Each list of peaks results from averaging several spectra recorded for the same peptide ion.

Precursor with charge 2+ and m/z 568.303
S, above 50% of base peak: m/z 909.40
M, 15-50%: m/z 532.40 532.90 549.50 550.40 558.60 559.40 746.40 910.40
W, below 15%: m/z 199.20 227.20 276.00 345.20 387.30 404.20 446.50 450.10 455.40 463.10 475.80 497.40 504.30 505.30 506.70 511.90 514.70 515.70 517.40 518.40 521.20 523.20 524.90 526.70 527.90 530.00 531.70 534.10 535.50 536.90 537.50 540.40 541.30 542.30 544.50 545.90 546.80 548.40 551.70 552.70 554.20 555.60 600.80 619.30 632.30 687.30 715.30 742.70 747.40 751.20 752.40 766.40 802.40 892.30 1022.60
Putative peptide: ILYNDLQEK
Reliability: high
Modified residues: none
Molecular formula: C51H82N12O17
Matched intensity: 40%
Bond coverage: 6 of 8
Protein: Uncharacterized protein C1565.05 (SPAC1565.05, Q9P3A9)
Fragment assignments: 199.20 [a2]; 227.20 [b2]; 387.30 [y3-NH3]; 404.20 [y3]; 455.40 [y7^2]; 504.30 [b4]; 517.40 [y4]; 619.30 [b5]; 632.30 [y5]; 715.30 [b6-NH3]; 746.40 [y6]; 747.40 [y6 iso1]; 909.40 [y7]; 910.40 [y7 iso1]; 1022.60 [y8]

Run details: The sample is from Schizosaccharomyces pombe. The experiment used CID for fragmentation. Fragment masses are of low resolution, good to about 0.5 m/z.